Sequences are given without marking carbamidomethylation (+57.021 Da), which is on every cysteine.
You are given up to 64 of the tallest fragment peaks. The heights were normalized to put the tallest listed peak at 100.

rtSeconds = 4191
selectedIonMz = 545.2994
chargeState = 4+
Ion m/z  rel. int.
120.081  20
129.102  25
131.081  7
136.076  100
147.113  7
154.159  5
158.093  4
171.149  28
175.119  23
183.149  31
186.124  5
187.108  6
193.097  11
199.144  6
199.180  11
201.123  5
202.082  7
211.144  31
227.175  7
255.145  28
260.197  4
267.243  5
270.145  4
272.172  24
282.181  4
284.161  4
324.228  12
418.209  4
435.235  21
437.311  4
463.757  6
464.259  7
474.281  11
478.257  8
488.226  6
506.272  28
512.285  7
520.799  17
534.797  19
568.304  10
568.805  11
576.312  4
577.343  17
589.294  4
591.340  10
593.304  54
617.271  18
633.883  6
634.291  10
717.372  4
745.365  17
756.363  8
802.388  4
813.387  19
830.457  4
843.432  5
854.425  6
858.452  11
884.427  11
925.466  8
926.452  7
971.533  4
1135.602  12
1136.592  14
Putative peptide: RAMEEKPLILLAGYSAYPR
P(correct): 99%
Close rivals: none close
Formula: C99H160N26O27S
Calculated monoisotopic mass: 2177.1667 Da
Mass error: +0.8 ppm
Protein: Serine hydroxymethyltransferase (glyA, Q73JA7)
Protein's organism: Treponema denticola
Neutral mass: 2177.168 Da
Order taken from the database: R1-E4, P7-L8
Assigned peaks: 175.119 y1, 272.172 y2, 435.235 y3, 506.272 y4, 593.304 y5, 756.363 y6, 813.387 y7, 884.427 y8, 488.226 b4, 617.271 b5, 745.365 b6, 478.257 b8 2+, 534.797 b9 2+, 591.340 b10 2+, 158.093 y1-NH3, 255.145 y2-NH3, 418.209 y3-NH3, 717.372 a6, 183.149 internal PL-CO, 199.180 internal LI-CO, 211.144 internal PL, 227.175 internal LI, 324.228 internal PLI, 437.311 internal PLIL, 136.076 imm Y

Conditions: The origin of the sample is Treponema denticola ATCC 35405. Experimental condition: strain: ATCC 35405. The digesting enzyme was trypsin. Instrument = Q Exactive.